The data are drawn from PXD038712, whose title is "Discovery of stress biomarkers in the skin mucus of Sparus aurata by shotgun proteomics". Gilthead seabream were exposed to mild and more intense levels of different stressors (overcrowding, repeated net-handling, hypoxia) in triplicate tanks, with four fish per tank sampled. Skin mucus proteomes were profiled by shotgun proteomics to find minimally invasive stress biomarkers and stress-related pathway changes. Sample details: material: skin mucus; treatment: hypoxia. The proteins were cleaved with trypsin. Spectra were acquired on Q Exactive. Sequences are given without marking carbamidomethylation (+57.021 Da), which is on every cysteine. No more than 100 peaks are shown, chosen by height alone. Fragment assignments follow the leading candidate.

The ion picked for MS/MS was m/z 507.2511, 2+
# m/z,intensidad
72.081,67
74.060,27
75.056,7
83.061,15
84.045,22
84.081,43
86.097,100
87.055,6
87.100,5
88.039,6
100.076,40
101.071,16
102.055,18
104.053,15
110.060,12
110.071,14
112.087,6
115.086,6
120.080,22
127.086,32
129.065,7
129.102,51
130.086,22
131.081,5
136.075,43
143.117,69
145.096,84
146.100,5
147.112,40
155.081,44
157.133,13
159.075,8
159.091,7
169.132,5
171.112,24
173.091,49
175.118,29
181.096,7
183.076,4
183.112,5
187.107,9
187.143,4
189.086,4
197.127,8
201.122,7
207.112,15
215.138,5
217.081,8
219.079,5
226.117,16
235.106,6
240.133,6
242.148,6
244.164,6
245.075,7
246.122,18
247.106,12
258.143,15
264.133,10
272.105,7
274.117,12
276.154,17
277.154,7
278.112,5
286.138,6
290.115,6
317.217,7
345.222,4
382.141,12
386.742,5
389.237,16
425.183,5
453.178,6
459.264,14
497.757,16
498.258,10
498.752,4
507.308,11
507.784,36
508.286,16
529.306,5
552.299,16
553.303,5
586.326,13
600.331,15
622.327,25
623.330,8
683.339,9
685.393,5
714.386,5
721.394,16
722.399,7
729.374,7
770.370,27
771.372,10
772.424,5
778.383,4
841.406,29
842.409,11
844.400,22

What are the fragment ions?
  147.11 y1
  276.15 y2
  389.24 y3
  552.30 y4
  683.34 y5
  770.37 y6
  841.41 y7
  173.09 b2
  129.10 y1-H2O
  130.09 y1-NH3
  258.14 y2-H2O
  155.08 b2-H2O
  226.12 b3-H2O
  145.10 a2
  272.11 int(ASM-H2O)
  290.12 int(ASM)
  382.14 int(SMY)
  453.18 int(ASMY)
  74.06 immonium T
  84.05 immonium E-H2O
  84.08 immonium K-NH3
  86.10 immonium L/I
  102.06 immonium E
  104.05 immonium M
  136.08 immonium Y
  87.10 immonium L/I M+1
  146.10 a2 M+1
  553.30 y4 M+1
  771.37 y6 M+1
  842.41 y7 M+1

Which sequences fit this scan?
ATASMYLEK - confident, 99%

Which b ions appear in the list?
b2.

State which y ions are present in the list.
y1, y2, y3, y4, y5, y6 and y7.